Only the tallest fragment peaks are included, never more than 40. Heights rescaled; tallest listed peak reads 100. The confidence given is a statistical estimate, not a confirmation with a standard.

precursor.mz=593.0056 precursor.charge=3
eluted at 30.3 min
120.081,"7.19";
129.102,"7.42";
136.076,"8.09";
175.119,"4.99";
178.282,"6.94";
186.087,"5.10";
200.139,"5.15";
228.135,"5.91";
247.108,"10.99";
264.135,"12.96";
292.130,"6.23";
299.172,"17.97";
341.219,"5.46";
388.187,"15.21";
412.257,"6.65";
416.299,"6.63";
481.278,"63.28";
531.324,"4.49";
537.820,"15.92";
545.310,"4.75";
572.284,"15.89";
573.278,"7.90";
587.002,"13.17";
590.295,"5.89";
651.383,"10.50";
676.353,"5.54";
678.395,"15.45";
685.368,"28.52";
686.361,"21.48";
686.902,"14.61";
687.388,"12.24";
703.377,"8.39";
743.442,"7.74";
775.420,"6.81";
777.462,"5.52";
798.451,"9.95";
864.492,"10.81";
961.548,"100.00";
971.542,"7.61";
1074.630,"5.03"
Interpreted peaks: y1 +R at 175.119, y3 +KL at 416.299, y4 +D at 531.324, y5 +F at 678.395, y6 +V at 777.462, y7 +S at 864.492, y8 +P at 961.548, y8^2+ at 481.278, y9 +L at 1074.630, y9^2+ at 537.820, y11^2+ +NL at 651.383, y12^2+ +A at 686.902, y13^2+ +L at 743.442, b2 +QY at 292.130, b5 +LAN at 590.295, b6 +L at 703.377, y3-17^2+ at 200.139, b3-17 at 388.187, b5-18 at 572.284, b6-18 at 685.368, b7-18 at 798.451, a2 at 264.135, prec-18^3+ at 587.002, internal-AN at 186.087, internal-NL at 228.135, internal-LAN at 299.172, internal-NLL at 341.219, internal-LANL at 412.257, imm F at 120.081, imm Y at 136.076
Best candidate: QYLANLLPSVFDKLR
Assignment confidence: 0.99
Molecular formula: C83H133N21O22
Calculated mass: 1775.9934 Da
Precursor mass error: +0.9 ppm
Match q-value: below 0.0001

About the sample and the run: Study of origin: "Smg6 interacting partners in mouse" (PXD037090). Sample source (organism): Mus musculus. Sample conditions: material: chromatoid body from testis; genotype: control (Smg6 floxed, Ngn3-Cre negative); extract: DDX4 immunoprecipitation (chromatoid body isolation). Protein digestion was performed with trypsin. Spectra from LTQ Orbitrap Elite, fragmentation method HCD.